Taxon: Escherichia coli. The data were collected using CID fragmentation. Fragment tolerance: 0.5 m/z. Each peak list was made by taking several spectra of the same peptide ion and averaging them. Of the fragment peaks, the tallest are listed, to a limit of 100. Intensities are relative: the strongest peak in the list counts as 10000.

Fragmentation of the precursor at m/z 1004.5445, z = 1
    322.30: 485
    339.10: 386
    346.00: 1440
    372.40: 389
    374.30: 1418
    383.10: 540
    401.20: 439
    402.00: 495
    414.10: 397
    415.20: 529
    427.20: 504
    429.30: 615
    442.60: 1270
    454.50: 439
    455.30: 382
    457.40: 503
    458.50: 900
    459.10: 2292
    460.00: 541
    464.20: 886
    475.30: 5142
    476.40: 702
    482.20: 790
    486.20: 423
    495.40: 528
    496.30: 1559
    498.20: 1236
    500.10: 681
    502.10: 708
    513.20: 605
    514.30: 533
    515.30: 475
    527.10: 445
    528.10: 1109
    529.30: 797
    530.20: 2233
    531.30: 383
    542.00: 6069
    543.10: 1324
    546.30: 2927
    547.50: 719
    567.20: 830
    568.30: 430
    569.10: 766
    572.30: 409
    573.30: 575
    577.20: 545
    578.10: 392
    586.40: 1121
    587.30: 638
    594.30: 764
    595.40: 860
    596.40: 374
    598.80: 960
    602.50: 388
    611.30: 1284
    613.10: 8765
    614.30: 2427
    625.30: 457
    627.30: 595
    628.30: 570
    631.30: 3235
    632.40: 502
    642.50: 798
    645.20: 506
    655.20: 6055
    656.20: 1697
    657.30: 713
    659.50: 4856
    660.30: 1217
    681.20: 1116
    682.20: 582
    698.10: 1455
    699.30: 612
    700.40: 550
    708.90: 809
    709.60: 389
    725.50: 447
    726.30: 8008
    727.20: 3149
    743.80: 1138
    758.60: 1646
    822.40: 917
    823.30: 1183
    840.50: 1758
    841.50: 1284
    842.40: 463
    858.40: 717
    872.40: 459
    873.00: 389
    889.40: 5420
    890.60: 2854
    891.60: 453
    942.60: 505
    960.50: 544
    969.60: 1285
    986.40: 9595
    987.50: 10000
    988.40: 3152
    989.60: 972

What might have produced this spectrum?
DMVLATLNK, probability 0.99

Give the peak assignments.
374.30,y3
475.30,y4
546.30,y5
659.50,y6
758.60,y7
889.40,y8
346.00,b3
459.10,b4
530.20,b5
631.30,b6
613.10,b6-H2O
726.30,b7-H2O
840.50,b8-H2O
986.40,prec-H2O
987.50,prec-NH3
460.00,b4+i
476.40,y4+i
531.30,b5+i
632.40,b6+i
727.20,b7-H2O+i
890.60,y8+i

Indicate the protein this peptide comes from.
Probable HTH-type transcriptional regulator LrhA (lrhA, P36771), residues 200 to 208.

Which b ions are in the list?
b3, b4, b5 and b6.

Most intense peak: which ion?
At m/z 987.50: prec-NH3, corresponding to the whole peptide after loss of ammonia.